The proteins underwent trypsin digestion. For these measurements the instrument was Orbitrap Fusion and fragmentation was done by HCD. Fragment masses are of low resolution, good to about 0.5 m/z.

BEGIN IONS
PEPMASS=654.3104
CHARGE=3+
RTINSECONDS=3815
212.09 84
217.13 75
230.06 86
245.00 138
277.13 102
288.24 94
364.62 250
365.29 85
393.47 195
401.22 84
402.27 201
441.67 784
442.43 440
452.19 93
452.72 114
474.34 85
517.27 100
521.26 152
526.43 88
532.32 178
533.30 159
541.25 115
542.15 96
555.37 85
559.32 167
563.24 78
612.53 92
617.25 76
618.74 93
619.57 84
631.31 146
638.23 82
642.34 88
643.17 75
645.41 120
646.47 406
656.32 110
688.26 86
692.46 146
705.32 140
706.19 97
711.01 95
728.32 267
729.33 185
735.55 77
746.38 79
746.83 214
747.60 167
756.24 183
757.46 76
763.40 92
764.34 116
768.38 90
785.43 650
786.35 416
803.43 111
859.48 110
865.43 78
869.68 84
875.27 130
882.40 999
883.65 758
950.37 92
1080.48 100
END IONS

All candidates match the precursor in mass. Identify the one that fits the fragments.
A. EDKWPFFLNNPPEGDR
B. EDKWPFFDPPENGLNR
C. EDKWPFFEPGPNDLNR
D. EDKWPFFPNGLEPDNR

Selected: C, EDKWPFFEPGPNDLNR. Matched fragment ions of the b and y series: 8 for A, 8 for B, 15 for C and 6 for D.

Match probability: 99%
Annotation: 217.13 a2, 245.00 b2, 402.27 y3, 441.67 y8²⁺, 517.27 y4, 541.25 b4-H2O, 559.32 b4, 617.25 b10²⁺, 631.31 y5, 656.32 b5, 728.32 y6, 768.38 y7-NH3, 785.43 y7, 786.35 y7+i, 803.43 b6, 865.43 y8-NH3, 882.40 y8, 950.37 b7